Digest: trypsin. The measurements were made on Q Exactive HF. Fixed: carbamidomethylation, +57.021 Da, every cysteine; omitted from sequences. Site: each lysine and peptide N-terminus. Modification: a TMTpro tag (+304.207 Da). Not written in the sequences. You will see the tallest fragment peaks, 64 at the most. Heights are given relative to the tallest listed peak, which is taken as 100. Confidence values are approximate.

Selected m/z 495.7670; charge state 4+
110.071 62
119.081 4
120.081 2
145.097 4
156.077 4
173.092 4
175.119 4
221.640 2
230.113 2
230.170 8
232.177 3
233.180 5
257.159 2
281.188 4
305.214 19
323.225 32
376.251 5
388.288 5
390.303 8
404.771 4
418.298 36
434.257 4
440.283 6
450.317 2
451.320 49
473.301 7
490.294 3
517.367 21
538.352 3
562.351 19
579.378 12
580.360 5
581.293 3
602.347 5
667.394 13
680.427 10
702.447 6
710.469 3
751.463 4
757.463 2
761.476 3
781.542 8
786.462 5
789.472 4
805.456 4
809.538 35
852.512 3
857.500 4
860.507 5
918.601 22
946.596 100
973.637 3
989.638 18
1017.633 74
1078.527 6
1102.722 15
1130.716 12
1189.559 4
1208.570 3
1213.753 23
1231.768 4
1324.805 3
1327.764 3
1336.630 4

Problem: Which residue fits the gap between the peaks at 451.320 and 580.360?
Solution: Gap 129.040: glutamate (E), residue mass 129.043.

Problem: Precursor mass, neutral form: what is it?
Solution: Applying (m/z − 1.00728) × 4 yields 1979.039 Da.

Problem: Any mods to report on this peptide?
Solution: No modifications to list.

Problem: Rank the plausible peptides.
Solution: LVQGAEGGCHSEK (confidence 99%)

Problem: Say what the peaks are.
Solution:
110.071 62 imm. H
119.081 4 ?
120.081 2 ?
145.097 4 ?
156.077 4 ?
173.092 4 ?
175.119 4 ?
221.640 2 ?
230.113 2 ?
230.170 8 ?
232.177 3 ?
233.180 5 ?
257.159 2 ?
281.188 4 ?
305.214 19 intact tag
323.225 32 ?
376.251 5 ?
388.288 5 ?
390.303 8 a1
404.771 4 ?
418.298 36 b1
434.257 4 ?
440.283 6 ?
450.317 2 ?
451.320 49 y1
473.301 7 ?
490.294 3 ?
517.367 21 b2
538.352 3 ?
562.351 19 y2-H2O
579.378 12 ?
580.360 5 y2
581.293 3 ?
602.347 5 ?
667.394 13 y3
680.427 10 ?
702.447 6 b4
710.469 3 ?
751.463 4 ?
757.463 2 ?
761.476 3 ?
781.542 8 ?
786.462 5 ?
789.472 4 ?
805.456 4 ?
809.538 35 ?
852.512 3 ?
857.500 4 ?
860.507 5 ?
918.601 22 ?
946.596 100 ?
973.637 3 ?
989.638 18 ?
1017.633 74 ?
1078.527 6 y7
1102.722 15 ?
1130.716 12 ?
1189.559 4 y8-H2O
1208.570 3 ?
1213.753 23 ?
1231.768 4 ?
1324.805 3 ?
1327.764 3 ?
1336.630 4 ?